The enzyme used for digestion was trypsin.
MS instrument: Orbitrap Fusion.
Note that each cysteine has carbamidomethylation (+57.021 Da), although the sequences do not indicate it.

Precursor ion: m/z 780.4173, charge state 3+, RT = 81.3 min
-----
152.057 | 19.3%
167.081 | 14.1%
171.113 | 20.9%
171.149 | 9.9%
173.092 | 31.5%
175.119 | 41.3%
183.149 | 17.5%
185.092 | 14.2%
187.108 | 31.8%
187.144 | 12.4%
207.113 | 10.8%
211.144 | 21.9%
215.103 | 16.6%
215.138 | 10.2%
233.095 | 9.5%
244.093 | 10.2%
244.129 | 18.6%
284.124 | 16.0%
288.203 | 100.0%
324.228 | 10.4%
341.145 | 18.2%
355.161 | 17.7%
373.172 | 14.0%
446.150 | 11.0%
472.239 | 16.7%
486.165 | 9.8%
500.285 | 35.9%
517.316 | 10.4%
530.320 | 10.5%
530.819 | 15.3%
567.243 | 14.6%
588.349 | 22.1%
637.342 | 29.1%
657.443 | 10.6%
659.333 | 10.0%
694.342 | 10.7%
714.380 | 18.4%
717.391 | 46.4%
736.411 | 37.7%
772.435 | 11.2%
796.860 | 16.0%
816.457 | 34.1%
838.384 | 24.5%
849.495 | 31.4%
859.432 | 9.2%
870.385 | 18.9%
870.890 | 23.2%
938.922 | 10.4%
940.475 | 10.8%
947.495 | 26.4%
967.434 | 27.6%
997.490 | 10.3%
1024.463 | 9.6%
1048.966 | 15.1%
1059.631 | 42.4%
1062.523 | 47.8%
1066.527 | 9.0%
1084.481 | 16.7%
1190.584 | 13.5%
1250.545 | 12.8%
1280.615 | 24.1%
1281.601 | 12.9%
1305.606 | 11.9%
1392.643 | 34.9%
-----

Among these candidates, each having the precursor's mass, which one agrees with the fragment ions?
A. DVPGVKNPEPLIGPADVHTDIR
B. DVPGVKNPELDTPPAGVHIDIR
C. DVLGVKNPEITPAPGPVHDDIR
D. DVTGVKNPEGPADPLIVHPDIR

D, that is, DVTGVKNPEGPADPLIVHPDIR. Matches among the b and y ions: 3 for A, 3 for B, 3 for C and 15 for D.

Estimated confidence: 99%
Labelled peaks: y2 (288.203), y9 (1059.631), y1 (175.119), y6 (736.411), y4 (500.285), a2 (187.108), y7 (849.495), y5 (637.342), b13 (1280.615), b7 (714.380), int NPE (341.145), b4-18 (355.161), b5 (472.239), b2 (215.103), int PEG (284.124), int PEGPAD (567.243), b4 (373.172), b9 (940.475), y9(2+) (530.320), int PLI (324.228), b10 (997.490)